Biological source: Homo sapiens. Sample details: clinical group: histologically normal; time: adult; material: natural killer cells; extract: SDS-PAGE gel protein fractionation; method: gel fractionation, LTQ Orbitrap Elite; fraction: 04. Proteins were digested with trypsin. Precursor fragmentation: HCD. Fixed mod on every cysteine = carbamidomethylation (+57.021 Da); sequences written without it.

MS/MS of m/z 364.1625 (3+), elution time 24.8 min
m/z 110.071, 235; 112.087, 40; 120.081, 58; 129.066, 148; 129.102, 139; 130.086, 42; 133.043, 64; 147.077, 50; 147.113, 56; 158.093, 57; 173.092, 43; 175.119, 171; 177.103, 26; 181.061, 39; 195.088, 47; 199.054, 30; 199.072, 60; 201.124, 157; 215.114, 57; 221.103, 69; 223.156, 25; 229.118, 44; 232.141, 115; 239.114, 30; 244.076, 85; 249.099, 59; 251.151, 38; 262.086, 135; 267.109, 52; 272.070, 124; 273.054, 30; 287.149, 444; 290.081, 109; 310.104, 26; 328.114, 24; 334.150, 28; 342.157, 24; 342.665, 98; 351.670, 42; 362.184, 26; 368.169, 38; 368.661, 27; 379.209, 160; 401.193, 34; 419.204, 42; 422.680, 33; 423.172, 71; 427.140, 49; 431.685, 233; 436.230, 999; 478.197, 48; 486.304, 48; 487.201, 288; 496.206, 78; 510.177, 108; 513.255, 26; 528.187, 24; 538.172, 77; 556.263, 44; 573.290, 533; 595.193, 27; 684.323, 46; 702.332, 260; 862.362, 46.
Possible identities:
1. VECEHGFGR | firm, 99%
Mods: only the fixed ones; Formula: C45H67N15O15S; Monoisotopic mass: 1089.4662 Da; Protein match: Lymphocyte antigen 75 (LY75, O60449); Observed mass: 1089.466 Da; Order taken from the database: none
Assigned peaks: 175.119 -> y1, 232.141 -> y2, 379.209 -> y3, 436.230 -> y4, 573.290 -> y5, 287.149 -> y5^2+, 702.332 -> y6, 351.670 -> y6^2+, 862.362 -> y7, 431.685 -> y7^2+, 496.206 -> y8^2+, 229.118 -> b2, 158.093 -> y1-17, 215.114 -> y2-17, 362.184 -> y3-17, 419.204 -> y4-17, 556.263 -> y5-17, 684.323 -> y6-18, 342.665 -> y6-18^2+, 422.680 -> y7-18^2+, 423.172 -> y7-17^2+, 487.201 -> y8-18^2+, 201.124 -> a2, 195.088 -> int. HG, 239.114 -> int. EH-28, 249.099 -> int. EH-18, 262.086 -> int. EC-28, 267.109 -> int. EH, 272.070 -> int. EC-18, 290.081 -> int. EC, 342.157 -> int. HGF, 427.140 -> int. CEH, 110.071 -> imm(H), 112.087 -> imm(R-17), 120.081 -> imm(F), 133.043 -> imm(C(cam))